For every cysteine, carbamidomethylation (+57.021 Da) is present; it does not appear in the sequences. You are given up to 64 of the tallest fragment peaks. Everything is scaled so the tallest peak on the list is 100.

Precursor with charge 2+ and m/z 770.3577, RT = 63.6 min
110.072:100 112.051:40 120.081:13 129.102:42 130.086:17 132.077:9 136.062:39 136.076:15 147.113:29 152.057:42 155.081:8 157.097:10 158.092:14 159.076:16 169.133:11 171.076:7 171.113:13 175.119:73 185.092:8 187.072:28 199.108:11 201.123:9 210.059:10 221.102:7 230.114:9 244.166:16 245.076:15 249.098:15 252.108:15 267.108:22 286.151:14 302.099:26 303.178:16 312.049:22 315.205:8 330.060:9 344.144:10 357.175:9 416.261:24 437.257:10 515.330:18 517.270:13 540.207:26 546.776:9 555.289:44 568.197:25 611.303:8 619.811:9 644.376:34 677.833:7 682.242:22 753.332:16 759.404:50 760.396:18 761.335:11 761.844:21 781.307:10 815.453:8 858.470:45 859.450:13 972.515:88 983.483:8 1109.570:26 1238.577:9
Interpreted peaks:
* 110.072 = Imm-H
* 158.092 = y1-NH3+
* 159.076 = a2+
* 175.119 = y1+
* 187.072 = b2+
* 245.076 = internal DE
* 249.098 = internal EH-H2O
* 252.108 = internal HN
* 267.108 = internal EH
* 286.151 = y2-NH3+
* 302.099 = b3+
* 303.178 = y2+
* 344.144 = internal VDE
* 416.261 = y3+
* 515.330 = y4+
* 540.207 = a5+
* 546.776 = y9-NH3++
* 555.289 = y9++
* 568.197 = b5+
* 611.303 = y10-NH3++
* 619.811 = y10++
* 644.376 = y5+
* 682.242 = b6+
* 759.404 = y6+
* 761.844 = p-NH3++
* 781.307 = b7+
* 858.470 = y7+
* 972.515 = y8+
* 1109.570 = y9+
Peptide call: DADEHNVDEVLQR
Chance of being right: 0.99
Taxon: Caenorhabditis elegans; Observed mass: 1538.701 Da; Order not fixed by the main ion series: D1-A2

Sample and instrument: The study covers Caenorhabditis elegans and Homo sapiens. Protease used: trypsin. Acquisition details: instrument Q Exactive HF, fragmentation HCD.